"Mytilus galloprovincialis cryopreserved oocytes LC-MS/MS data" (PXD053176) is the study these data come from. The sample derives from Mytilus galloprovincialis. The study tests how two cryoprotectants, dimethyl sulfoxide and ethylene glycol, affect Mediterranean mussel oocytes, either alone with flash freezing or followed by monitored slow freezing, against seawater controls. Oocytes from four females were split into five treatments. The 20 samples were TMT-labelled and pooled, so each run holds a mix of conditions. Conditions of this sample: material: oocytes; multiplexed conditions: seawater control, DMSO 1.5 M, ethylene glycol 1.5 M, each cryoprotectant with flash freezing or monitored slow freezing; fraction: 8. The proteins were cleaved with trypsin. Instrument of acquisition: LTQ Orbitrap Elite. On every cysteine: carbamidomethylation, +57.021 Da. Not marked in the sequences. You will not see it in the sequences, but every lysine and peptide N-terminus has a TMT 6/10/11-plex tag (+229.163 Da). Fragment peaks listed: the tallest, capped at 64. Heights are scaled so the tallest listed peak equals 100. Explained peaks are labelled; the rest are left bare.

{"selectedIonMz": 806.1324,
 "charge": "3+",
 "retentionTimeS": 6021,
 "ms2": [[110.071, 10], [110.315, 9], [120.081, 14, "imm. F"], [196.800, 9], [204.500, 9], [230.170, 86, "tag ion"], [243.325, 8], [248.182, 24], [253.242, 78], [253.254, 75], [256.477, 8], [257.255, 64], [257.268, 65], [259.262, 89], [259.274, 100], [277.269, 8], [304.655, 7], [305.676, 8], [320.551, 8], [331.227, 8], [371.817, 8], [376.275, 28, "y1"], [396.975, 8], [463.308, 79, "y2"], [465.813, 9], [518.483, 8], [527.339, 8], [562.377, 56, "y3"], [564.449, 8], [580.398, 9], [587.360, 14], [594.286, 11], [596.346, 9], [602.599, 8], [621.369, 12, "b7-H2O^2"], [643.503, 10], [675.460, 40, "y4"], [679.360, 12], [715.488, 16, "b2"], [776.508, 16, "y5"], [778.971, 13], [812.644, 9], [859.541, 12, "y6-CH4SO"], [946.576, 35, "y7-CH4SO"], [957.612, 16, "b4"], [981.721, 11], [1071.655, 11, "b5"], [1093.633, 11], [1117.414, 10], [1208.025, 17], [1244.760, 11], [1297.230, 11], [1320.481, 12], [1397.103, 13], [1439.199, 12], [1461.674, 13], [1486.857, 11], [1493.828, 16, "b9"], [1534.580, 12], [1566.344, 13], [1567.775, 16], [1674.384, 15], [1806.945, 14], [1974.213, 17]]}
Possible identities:
1) KQIENTSFSM(ox)TLVSK | secure
Theoretical neutral mass: 2415.3652 Da
Explained intensity: 32%
Bonds covered: 9 of 14
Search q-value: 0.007
Residues the ladder does not order: K1-Q2, I3-E4, T6-S9